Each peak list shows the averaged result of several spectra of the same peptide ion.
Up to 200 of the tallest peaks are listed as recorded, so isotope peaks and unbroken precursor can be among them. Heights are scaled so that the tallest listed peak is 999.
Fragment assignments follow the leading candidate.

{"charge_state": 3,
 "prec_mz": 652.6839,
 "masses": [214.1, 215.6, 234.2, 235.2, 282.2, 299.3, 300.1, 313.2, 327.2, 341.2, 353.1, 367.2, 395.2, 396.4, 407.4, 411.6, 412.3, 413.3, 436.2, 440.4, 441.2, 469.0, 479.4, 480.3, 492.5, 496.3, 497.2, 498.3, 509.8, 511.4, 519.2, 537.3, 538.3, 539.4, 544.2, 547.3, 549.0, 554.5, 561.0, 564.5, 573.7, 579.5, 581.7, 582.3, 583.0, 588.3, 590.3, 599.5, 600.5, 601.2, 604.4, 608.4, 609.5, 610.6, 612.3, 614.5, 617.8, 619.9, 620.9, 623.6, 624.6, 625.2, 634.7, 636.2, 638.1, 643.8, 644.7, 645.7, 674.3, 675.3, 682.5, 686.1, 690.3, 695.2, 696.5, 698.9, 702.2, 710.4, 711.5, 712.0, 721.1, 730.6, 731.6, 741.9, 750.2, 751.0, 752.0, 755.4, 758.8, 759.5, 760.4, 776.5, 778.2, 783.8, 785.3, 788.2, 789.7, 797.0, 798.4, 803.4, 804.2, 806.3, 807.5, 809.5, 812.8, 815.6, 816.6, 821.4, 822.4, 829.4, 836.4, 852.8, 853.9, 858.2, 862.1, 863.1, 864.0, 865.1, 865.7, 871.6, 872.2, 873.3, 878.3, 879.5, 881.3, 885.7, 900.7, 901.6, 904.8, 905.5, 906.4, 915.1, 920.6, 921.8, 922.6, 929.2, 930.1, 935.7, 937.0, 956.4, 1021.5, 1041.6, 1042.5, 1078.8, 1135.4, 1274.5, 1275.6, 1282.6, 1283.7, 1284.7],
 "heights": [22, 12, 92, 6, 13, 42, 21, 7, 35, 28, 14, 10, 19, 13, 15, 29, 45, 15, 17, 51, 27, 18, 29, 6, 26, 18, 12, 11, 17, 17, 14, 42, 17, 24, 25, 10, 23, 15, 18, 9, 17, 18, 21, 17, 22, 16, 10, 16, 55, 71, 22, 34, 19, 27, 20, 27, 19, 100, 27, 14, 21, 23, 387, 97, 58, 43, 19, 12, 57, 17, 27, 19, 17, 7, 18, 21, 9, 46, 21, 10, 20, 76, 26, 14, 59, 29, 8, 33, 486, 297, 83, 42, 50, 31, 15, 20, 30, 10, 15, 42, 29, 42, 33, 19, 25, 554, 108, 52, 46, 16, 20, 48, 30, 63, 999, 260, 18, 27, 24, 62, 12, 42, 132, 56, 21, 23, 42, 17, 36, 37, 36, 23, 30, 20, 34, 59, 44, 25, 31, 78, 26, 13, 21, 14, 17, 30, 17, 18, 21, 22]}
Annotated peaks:
214.1: b3+
234.2: y2+
327.2: b4+
440.4: b5+
537.3: y5+
538.3: y5+ iso1
619.9: y19+++
674.3: y6+
675.3: y6+ iso1
682.5: b8+
758.8: y15++
803.4: y7-H2O+
815.6: y16++
821.4: y7+
836.4: b10+
862.1: b18++
935.7: b11+
1021.5: y9+
Call: VGGLLGGKPGVTVFHMGDSK
Reliability: 99%
Chemical formula: C87H142N24O25S | Matched intensity: 37% | Bonds covered: 11 of 19

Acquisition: Material from Escherichia coli was analysed. Fragmentation method: CID. Fragment tolerance: 0.5 m/z.